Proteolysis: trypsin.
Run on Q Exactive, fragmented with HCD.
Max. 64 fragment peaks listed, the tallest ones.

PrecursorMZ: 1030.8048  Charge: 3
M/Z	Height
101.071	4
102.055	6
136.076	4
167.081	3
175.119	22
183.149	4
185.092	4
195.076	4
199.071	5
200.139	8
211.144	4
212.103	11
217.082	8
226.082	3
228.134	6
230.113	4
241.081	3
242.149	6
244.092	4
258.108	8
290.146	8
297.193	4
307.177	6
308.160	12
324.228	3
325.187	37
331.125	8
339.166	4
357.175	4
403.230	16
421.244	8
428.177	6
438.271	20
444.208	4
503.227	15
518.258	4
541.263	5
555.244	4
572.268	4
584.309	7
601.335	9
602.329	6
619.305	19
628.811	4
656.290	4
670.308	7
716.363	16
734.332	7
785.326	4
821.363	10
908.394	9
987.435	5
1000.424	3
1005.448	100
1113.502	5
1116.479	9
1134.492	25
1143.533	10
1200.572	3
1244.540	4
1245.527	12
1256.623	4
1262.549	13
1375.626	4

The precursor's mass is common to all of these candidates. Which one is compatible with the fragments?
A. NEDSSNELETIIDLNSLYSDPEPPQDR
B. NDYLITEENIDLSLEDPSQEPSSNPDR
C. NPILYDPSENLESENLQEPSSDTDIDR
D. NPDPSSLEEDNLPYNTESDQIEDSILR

NPILYDPSENLESENLQEPSSDTDIDR, option C. Count of matched b and y ions: 3 for A, 4 for B, 20 for C and 2 for D.

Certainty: firm
Matched peaks: imm(Q) at 101.071 | imm(E) at 102.055 | imm(Y) at 136.076 | internal PS-H2O at 167.081 | y1 at 175.119 | internal PI-CO at 183.149 | internal PS at 185.092 | b2-NH3 at 195.076 | internal SE-H2O at 199.071 | internal NL-CO at 200.139 | internal PI at 211.144 | b2 at 212.103 | internal SE at 217.082 | internal EN-H2O at 226.082 | internal NL at 228.134 | internal QE-CO at 230.113 | internal LQ at 242.149 | internal EN at 244.092 | internal QE at 258.108 | y2 at 290.146 | a3 at 297.193 | b3-H2O at 307.177 | b3-NH3 at 308.160 | internal PIL at 324.228 | b3 at 325.187 | internal SEN at 331.125 | internal ENL-H2O at 339.166 | internal ENL at 357.175 | y3 at 403.230 | b4-NH3 at 421.244 | internal PSEN at 428.177 | b4 at 438.271 | internal SENL at 444.208 | y9++ at 503.227 | y4 at 518.258 | internal PSENL at 541.263 | b5-NH3 at 584.309 | b5 at 601.335 | y5 at 619.305 | internal PSENLE at 670.308 | b6 at 716.363 | y6 at 734.332 | y7 at 821.363 | y8 at 908.394 | y9-H2O at 987.435 | y9 at 1005.448 | y10-H2O at 1116.479 | y10 at 1134.492 | b10 at 1143.533 | y11-H2O at 1244.540 | b11 at 1256.623 | y11 at 1262.549 | y12 at 1375.626